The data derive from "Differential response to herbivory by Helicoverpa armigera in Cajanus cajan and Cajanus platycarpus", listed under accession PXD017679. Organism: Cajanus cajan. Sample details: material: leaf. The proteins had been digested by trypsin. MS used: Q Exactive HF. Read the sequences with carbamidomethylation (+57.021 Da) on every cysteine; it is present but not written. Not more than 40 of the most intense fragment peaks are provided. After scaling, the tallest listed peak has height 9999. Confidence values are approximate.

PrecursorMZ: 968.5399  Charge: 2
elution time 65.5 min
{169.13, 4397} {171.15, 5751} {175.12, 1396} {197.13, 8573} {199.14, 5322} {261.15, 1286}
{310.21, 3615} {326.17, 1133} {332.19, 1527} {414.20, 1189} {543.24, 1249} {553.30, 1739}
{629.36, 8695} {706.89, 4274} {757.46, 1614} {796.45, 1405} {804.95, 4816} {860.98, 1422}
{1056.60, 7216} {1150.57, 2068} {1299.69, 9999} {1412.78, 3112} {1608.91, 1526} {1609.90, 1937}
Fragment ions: 261.15 = y2 +NK; 332.19 = y3 +A; 629.36 = y6 +PSI; 757.46 = y7 +K; 1056.60 = y10 +GIE; 1299.69 = y13 +GAD; 1412.78 = y14 +I; 706.89 = y14^2+; 1608.91 = y16 +PV; 804.95 = y16^2+; 199.14 = b2 +VV; 171.15 = a2; 169.13 = internal PV-CO; 197.13 = internal PV; 310.21 = internal PVI; 326.17 = internal VEP; 553.30 = internal PVIGAD
Putative peptide: VVEPVIGADGIEKPSIANK, probability 99%
Formula: C86H146N22O28
Error: -1.3 ppm
Explained intensity: 87%
Bond coverage: 9 of 18
Measured neutral mass: 1935.065 Da
Order not shown by the fragments: P4-V5, G7-D9, G10-E12, P14-I16, N18-K19